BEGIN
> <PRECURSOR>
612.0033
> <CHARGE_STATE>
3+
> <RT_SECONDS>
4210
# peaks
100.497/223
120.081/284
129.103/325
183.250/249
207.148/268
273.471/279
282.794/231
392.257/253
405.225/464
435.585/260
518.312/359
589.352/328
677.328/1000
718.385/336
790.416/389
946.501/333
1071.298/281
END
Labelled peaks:
  129.103 y1-H2O
  405.225 b4
  518.312 b5
  589.352 b6
  677.328 y6
  718.385 b7
  790.416 y7
  946.501 y9
Ranking:
* (+26)-VAHALAEGLGVIAC(cam)IGEK	speculative

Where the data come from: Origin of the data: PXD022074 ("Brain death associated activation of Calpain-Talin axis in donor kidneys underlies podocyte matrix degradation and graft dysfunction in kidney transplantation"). The origin of the sample is Homo sapiens. Conditions of this sample: run type: fraction series; material: kidney cortex biopsy, pooled; fraction: gel slice 19. The proteins were cleaved with trypsin. MS instrument: Q Exactive HF.